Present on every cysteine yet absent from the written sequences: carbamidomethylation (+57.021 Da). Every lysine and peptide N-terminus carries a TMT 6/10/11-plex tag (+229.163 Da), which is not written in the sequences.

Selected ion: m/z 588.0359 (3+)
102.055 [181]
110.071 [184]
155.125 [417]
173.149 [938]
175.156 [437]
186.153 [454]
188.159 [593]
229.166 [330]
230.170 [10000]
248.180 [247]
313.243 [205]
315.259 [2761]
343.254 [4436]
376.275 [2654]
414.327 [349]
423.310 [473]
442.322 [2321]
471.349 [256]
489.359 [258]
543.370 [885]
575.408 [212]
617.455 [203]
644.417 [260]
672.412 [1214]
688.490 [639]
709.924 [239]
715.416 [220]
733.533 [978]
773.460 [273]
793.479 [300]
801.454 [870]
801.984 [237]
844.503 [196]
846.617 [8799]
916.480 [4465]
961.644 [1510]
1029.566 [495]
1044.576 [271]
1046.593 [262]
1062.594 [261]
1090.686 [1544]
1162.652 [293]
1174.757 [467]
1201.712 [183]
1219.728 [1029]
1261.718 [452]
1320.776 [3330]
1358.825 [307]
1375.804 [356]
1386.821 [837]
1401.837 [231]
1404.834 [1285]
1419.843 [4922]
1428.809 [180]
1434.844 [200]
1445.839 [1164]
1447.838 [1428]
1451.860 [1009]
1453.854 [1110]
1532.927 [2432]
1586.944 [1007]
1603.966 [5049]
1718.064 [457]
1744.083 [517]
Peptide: IVTEEDLKK, probability 99%
Molecular formula: C71[13C]12H143N14[15N]3O23; Theoretical neutral mass: 1761.0856 Da; Mass error: +0.1 ppm
Identified fragments: 102.06 = imm(E), 230.17 = tag ion, 315.26 = a1, 343.25 = b1, 376.28 = y1, 414.33 = a2, 442.32 = b2, 471.35 = int LK, 543.37 = b3, 644.42 = a4, 672.41 = b4, 715.42 = int EDLK, 733.53 = y2, 773.46 = a5, 801.45 = b5, 846.62 = y3, 916.48 = b6, 961.64 = y4, 1029.57 = b7, 1090.69 = y5, 1201.71 = y6-H2O, 1219.73 = y6, 1320.78 = y7, 1358.83 = a8, 1386.82 = b8, 1401.84 = y8-H2O, 1419.84 = y8

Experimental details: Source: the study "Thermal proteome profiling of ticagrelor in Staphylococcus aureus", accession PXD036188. Species of origin: Staphylococcus aureus. Experimental condition: tmt mix: ticagrelor doses and temperatures (2D thermal proteome profiling). Enzymatic digestion was performed using trypsin. Recorded on Q Exactive.